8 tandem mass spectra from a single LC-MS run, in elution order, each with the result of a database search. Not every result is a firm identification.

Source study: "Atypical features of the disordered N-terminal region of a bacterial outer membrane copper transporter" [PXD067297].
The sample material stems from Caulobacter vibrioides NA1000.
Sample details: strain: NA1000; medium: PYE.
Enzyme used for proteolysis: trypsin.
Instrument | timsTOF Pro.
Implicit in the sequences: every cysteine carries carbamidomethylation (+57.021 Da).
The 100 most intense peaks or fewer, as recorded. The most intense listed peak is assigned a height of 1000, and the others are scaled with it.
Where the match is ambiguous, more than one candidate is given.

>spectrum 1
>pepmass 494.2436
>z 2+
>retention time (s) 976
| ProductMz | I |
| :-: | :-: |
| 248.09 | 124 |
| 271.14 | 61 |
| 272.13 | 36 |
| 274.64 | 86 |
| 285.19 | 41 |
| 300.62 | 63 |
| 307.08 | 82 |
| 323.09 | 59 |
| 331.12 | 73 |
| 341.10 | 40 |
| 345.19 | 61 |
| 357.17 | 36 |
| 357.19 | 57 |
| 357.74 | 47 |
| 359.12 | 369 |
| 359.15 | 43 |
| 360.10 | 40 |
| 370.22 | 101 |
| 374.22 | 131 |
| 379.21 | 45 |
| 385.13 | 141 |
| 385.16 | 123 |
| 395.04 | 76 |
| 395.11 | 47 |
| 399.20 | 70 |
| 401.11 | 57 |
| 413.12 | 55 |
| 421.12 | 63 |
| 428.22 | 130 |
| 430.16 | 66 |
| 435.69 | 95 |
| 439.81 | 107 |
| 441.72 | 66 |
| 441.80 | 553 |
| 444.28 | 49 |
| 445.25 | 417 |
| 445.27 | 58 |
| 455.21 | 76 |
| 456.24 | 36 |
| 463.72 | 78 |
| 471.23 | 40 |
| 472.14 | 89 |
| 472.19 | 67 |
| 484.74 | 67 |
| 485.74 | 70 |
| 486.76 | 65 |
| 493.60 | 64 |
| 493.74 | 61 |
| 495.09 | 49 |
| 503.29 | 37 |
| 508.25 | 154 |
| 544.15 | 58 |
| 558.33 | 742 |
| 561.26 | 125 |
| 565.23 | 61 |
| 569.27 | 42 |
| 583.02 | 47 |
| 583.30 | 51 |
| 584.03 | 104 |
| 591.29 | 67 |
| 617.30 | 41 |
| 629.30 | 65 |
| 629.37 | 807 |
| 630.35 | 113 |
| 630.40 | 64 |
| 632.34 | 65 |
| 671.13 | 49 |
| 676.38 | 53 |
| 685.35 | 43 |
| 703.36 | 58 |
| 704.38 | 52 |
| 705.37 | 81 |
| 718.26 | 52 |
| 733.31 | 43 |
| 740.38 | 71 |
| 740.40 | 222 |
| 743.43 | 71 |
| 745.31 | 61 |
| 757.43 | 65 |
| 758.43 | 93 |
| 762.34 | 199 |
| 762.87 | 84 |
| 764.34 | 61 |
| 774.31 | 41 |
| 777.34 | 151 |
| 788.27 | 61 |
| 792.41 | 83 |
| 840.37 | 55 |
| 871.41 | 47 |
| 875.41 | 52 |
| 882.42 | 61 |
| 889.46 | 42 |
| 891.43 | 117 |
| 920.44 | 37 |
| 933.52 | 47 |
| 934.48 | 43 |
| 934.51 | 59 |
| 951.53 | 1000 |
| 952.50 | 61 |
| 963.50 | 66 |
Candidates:
  DDQALAQAR 98%
Ions assigned: 271.14 is internal AQA, 331.12 is a3+, 341.10 is b3-H2O+, 357.19 is y3-NH3+, 359.12 is b3+, 413.12 is b4-NH3+, 428.22 is y8-NH3++, 430.16 is b4+, 445.25 is y4+, 485.74 is prec-NH3++, 558.33 is y5+, 629.37 is y6+, 740.40 is y7-NH3+, 757.43 is y7+

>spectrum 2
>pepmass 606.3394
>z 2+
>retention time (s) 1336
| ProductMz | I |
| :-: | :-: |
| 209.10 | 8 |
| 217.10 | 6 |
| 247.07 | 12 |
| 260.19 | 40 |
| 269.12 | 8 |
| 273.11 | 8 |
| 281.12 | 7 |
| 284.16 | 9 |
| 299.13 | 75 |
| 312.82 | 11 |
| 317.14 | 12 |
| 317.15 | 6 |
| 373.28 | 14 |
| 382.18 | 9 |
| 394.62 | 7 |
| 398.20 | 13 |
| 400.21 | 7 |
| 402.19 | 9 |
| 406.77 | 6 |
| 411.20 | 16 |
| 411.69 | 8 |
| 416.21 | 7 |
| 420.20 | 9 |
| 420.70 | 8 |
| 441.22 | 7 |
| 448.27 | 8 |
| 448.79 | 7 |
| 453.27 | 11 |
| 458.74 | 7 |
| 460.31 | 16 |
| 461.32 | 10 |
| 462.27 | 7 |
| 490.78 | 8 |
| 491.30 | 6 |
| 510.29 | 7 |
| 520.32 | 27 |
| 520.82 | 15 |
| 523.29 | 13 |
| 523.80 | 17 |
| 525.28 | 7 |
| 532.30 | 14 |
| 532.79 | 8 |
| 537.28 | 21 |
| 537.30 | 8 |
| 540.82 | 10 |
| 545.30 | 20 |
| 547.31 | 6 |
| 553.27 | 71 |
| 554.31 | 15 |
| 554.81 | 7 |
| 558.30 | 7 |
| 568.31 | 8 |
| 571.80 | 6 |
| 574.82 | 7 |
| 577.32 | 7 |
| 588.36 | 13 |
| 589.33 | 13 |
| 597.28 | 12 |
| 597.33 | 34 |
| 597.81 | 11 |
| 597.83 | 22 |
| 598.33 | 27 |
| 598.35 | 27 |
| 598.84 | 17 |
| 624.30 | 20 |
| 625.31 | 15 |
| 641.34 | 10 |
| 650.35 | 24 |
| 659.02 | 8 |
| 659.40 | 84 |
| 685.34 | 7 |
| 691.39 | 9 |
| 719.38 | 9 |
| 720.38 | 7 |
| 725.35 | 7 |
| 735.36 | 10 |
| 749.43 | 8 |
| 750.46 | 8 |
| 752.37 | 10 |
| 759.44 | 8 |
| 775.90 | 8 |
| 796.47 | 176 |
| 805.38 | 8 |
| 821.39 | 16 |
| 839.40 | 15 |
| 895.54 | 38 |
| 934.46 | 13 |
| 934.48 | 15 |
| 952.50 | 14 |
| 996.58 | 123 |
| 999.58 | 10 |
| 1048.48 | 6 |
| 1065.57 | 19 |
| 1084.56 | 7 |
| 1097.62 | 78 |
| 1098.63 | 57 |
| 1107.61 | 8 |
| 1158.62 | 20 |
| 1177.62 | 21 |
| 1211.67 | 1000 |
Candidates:
  NTTVHAQSLLK 99%
Ions assigned: 260.19 is y2+, 299.13 is b3-H2O+, 317.15 is b3+, 373.28 is y3+, 398.20 is b4-H2O+, 400.21 is internal AQSL, 411.20 is b8-H2O++, 411.69 is b8-NH3++, 416.21 is b4+, 420.20 is b8++, 448.27 is y8++, 460.31 is y4+, 525.28 is a5+, 553.27 is b5+, 588.36 is y5+, 597.33 is prec-H2O++, 597.83 is prec-H2O++ isotope, 598.33 is prec-H2O++ 2nd isotope, 624.30 is b6+, 625.31 is b6+ isotope, 659.40 is y6+, 752.37 is b7+, 796.47 is y7+, 821.39 is b8-H2O+, 839.40 is b8+, 895.54 is y8+, 934.48 is b9-H2O+, 952.50 is b9+, 996.58 is y9+, 1065.57 is b10+, 1097.62 is y10+, 1098.63 is y10+ isotope, 1211.67 is prec+

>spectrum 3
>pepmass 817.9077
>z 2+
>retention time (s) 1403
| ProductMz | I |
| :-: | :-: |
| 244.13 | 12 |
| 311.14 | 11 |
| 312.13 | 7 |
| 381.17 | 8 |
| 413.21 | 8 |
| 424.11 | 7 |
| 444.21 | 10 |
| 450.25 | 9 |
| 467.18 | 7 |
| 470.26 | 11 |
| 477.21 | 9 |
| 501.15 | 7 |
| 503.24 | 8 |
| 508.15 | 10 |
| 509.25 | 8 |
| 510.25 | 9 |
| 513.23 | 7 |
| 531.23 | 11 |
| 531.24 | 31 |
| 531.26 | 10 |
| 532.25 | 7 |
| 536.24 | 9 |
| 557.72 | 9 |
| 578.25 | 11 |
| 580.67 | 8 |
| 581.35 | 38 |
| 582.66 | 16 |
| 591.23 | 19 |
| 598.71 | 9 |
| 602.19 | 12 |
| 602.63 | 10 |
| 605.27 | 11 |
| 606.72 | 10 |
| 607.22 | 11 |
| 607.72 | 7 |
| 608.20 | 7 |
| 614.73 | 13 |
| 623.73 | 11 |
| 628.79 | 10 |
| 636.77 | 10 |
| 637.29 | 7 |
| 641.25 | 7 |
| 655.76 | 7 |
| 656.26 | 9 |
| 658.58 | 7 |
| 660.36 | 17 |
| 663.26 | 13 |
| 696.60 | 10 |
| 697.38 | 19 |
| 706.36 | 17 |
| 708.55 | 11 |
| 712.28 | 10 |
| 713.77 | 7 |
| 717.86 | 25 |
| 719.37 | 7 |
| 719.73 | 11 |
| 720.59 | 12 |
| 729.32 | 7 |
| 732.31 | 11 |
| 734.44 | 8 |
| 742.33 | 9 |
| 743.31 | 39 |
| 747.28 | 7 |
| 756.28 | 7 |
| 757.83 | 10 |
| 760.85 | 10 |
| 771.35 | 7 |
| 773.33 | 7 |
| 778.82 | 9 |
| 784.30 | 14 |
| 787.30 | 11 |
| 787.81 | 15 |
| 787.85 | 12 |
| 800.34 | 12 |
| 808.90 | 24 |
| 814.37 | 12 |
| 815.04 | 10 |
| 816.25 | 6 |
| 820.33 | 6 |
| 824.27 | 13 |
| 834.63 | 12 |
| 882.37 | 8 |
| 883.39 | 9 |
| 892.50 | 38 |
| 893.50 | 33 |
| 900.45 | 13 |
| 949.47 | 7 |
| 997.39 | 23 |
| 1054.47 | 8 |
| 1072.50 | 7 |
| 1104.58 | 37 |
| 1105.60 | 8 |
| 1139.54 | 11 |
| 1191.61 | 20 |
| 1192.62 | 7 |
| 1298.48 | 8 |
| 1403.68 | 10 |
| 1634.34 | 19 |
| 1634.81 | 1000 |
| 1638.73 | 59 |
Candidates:
  AEDKSPDPVDIHVGR 90%
Ions assigned: 444.21 is b4+, 450.25 is y4-H2O+, 503.24 is a5+, 513.23 is b5-H2O+, 531.24 is b5+, 581.35 is y5+, 660.36 is y12++, 717.86 is y13++, 743.31 is b7+, 808.90 is prec-H2O++, 892.50 is y8+, 893.50 is y8+ isotope, 1054.47 is b10+, 1104.58 is y10+, 1191.61 is y11+, 1403.68 is b13+, 1634.81 is prec+

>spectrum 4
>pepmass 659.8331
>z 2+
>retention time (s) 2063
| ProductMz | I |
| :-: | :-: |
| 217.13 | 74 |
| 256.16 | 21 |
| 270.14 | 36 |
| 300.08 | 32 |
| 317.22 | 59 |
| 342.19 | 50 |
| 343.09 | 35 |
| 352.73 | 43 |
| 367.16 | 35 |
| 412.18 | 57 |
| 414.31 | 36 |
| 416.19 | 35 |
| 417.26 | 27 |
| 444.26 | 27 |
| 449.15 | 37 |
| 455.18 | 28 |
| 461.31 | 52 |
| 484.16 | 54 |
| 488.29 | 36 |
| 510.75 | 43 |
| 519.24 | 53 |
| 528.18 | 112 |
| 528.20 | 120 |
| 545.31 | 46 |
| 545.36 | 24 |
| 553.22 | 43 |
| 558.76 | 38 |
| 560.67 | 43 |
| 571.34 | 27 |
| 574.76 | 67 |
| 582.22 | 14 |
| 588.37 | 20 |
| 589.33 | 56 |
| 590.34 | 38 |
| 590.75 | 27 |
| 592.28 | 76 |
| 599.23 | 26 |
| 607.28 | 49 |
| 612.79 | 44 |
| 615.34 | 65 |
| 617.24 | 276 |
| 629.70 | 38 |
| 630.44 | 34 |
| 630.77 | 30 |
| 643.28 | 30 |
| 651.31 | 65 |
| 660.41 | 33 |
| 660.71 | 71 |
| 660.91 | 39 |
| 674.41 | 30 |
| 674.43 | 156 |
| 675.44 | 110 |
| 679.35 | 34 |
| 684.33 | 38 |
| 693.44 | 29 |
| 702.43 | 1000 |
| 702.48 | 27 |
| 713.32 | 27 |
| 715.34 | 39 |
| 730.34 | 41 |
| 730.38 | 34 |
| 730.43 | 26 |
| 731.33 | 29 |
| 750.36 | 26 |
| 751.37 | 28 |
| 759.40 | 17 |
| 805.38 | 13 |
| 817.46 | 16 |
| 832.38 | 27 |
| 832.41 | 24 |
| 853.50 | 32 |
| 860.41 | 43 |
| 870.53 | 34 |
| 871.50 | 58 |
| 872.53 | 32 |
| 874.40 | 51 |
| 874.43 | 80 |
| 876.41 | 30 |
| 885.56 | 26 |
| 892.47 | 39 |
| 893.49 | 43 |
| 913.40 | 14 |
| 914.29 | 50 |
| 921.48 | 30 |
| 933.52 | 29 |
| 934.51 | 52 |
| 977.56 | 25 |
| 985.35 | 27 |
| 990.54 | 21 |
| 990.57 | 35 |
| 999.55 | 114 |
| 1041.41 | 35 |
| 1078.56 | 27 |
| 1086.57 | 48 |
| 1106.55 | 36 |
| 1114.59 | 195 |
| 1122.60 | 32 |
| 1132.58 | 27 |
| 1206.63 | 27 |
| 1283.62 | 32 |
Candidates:
  RFLATLPAEDDA 99%
Ions assigned: 417.26 is b3+, 449.15 is y4+, 488.29 is b4+, 571.34 is b5-H2O+, 589.33 is b5+, 590.34 is b5+ isotope, 599.23 is y6-H2O+, 617.24 is y6+, 651.31 is prec-NH3++, 674.43 is a6+, 675.44 is a6+ isotope, 702.43 is b6+, 730.34 is y7+, 853.50 is b8-NH3+, 870.53 is b8+, 999.55 is b9+, 1114.59 is b10+

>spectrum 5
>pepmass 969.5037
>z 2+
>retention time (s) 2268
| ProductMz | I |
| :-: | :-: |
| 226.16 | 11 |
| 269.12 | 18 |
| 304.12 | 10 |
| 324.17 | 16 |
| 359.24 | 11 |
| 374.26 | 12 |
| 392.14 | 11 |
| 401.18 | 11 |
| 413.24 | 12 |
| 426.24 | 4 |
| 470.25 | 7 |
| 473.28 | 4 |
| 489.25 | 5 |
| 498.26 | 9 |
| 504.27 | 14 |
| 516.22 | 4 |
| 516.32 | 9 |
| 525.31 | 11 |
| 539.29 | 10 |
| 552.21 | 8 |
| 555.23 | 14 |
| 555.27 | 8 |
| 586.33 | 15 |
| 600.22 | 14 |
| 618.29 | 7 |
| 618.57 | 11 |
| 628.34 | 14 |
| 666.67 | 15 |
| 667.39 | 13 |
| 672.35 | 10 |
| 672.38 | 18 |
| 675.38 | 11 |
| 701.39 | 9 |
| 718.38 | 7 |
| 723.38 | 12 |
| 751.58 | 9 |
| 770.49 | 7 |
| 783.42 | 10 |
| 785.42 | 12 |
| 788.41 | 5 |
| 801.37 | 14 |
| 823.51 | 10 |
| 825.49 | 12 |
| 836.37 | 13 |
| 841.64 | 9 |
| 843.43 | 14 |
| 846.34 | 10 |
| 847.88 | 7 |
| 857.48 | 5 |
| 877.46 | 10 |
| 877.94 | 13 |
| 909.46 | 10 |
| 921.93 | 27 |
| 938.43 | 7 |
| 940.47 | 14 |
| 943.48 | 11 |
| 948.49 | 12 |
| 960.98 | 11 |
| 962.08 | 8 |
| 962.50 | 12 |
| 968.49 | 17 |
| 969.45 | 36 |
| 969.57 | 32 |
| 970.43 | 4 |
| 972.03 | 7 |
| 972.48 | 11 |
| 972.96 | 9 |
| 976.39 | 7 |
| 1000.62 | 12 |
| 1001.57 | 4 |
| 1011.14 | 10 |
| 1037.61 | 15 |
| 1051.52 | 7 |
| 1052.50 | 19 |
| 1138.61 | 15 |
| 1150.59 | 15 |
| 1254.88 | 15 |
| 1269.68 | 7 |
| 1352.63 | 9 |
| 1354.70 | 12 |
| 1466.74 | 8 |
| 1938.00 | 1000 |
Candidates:
  ALANNTTDHLVSDINALR 60%
Ions assigned: 359.24 is y3+, 473.28 is y4+, 701.39 is y6+, 801.37 is b8+, 877.46 is y16++, 938.43 is b9+, 960.98 is prec-NH3++, 1051.52 is b10+, 1150.59 is b11+, 1352.63 is b13+, 1938.00 is prec+

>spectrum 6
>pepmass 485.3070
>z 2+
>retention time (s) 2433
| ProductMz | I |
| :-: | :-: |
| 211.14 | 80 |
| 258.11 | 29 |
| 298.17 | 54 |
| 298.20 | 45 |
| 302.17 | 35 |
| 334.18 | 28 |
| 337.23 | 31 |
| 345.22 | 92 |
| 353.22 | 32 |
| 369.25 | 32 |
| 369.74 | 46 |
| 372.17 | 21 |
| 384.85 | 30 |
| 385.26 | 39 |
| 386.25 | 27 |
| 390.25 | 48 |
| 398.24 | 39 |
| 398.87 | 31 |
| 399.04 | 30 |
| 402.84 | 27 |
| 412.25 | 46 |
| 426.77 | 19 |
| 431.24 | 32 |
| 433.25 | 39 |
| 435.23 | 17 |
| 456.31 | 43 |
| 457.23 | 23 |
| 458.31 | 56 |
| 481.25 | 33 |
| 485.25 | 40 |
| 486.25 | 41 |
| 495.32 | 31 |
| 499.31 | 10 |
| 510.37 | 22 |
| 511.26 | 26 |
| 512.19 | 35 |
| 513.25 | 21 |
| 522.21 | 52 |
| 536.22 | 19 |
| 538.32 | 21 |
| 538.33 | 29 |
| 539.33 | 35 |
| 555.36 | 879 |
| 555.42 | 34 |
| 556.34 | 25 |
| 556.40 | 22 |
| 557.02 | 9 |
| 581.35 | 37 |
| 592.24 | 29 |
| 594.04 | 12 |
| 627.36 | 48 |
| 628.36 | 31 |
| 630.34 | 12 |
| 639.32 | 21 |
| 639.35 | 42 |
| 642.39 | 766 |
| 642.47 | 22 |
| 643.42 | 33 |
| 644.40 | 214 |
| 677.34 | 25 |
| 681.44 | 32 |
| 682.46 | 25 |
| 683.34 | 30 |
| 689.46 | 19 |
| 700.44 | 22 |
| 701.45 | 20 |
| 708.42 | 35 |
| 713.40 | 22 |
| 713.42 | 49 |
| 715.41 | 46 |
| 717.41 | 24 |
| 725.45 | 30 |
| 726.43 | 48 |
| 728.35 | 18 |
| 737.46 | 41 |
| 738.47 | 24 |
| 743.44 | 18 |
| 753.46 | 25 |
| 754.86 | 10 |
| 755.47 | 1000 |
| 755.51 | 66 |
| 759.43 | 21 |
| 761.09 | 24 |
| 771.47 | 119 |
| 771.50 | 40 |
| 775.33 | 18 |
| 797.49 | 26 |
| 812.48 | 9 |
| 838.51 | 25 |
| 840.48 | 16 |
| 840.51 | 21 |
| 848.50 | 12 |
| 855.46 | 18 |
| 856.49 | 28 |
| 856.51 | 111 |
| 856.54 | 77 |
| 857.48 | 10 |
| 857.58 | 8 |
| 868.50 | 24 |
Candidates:
  LTLSPLIGR 99%
Ions assigned: 211.14 is internal PL, 298.17 is internal LSP, 302.17 is internal TLS, 345.22 is y3+, 458.31 is y4+, 538.33 is y5-NH3+, 555.36 is y5+, 642.39 is y6+, 737.46 is y7-H2O+, 738.47 is b7+, 755.47 is y7+, 838.51 is y8-H2O+, 856.51 is y8+

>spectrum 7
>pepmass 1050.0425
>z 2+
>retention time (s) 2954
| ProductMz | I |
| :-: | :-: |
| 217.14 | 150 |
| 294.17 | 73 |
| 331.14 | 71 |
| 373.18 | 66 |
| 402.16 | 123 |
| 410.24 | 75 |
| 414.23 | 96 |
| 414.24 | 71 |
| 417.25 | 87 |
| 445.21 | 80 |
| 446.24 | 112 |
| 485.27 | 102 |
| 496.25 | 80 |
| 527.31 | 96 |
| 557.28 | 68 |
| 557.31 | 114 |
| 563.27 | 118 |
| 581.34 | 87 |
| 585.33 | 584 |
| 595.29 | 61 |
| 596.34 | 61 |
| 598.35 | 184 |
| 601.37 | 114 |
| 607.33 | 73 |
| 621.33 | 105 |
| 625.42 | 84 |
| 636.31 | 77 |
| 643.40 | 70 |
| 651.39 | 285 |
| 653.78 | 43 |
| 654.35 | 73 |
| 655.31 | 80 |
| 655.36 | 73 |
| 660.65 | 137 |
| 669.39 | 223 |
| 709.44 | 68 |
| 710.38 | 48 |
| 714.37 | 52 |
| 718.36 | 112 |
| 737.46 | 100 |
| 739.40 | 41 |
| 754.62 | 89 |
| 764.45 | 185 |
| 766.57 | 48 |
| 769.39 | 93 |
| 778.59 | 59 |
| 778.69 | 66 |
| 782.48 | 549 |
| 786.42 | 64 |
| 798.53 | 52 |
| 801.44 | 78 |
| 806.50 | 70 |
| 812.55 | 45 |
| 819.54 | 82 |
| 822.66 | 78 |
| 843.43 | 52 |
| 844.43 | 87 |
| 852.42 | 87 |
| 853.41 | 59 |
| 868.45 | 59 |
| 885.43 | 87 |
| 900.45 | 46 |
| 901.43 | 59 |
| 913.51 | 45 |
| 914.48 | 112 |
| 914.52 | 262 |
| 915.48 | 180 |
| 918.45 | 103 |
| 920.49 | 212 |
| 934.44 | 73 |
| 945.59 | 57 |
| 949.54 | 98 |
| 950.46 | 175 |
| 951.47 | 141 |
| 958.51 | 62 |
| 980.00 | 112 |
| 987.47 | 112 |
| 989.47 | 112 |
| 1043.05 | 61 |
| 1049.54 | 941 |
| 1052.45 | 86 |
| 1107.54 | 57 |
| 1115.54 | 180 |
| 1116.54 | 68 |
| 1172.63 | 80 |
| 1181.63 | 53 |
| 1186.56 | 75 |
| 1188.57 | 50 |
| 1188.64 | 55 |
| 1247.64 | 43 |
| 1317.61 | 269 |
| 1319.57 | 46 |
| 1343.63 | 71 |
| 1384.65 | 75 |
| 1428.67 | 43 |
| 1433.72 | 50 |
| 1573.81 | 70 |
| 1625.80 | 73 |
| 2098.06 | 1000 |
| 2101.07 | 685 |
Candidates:
  ATIIGAAALMAQSGEEPAELR 99%
Ions assigned: 331.14 is internal MAQ, 402.16 is internal QSGE, 417.25 is y3+, 527.31 is b6+, 585.33 is y5+, 598.35 is b7+, 651.39 is b8-H2O+, 669.39 is b8+, 714.37 is y6+, 764.45 is b9-H2O+, 782.48 is b9+, 843.43 is y7+, 900.45 is y8+, 913.51 is b10+, 987.47 is y9+, 1115.54 is y10+, 1116.54 is y10+ isotope, 1181.63 is b13-H2O+, 1186.56 is y11+, 1317.61 is y12+, 1625.80 is y16-H2O+

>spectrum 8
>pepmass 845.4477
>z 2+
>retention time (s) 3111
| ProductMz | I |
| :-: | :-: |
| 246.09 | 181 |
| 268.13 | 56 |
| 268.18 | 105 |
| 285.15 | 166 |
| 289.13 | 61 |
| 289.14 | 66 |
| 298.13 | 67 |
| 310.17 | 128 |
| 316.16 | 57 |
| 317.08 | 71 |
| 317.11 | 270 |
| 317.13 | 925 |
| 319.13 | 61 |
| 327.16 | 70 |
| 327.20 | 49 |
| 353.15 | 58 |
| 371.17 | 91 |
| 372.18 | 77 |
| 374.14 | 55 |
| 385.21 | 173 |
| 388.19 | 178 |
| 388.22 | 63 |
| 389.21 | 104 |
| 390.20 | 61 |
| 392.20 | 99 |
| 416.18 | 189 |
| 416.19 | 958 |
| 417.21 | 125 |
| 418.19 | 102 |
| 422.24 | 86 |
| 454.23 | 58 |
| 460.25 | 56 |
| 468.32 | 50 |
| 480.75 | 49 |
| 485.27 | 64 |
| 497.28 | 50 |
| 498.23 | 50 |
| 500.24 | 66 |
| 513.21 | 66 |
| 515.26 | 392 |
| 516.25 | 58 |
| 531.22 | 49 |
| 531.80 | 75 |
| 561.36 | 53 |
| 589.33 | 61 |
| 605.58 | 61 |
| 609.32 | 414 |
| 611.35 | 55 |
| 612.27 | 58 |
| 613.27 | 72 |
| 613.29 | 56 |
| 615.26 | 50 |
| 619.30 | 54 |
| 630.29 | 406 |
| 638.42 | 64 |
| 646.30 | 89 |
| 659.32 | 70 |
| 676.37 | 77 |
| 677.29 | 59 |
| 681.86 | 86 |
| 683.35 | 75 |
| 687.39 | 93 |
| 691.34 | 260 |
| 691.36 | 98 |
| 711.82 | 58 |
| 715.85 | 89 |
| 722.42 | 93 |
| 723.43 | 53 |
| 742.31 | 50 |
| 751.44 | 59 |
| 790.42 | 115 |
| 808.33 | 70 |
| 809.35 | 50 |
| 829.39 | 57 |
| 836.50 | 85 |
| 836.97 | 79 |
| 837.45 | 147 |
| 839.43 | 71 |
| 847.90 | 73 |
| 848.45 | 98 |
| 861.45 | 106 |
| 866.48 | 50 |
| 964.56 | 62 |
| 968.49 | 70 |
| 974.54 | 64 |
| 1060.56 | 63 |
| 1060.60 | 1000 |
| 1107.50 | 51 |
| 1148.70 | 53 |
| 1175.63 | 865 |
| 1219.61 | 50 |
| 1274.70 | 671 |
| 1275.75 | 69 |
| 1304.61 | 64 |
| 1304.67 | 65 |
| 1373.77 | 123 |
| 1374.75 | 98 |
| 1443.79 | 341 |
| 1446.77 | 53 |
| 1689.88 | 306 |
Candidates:
  MNAVVDPQIIDALYK 99%
Ions assigned: 246.09 is b2+, 285.15 is internal NAV, 289.14 is a3+, 310.17 is y2+, 317.13 is b3+, 385.21 is internal AVVD, 416.19 is b4+, 454.23 is internal DPQI, 498.23 is b5-NH3+, 515.26 is b5+, 609.32 is y5+, 612.27 is b6-H2O+, 613.27 is b6-NH3+, 630.29 is b6+, 687.39 is y12++, 722.42 is y6+, 723.43 is y6+ isotope, 968.49 is b9+, 1060.60 is y9+, 1175.63 is y10+, 1274.70 is y11+, 1373.77 is y12+, 1689.88 is prec+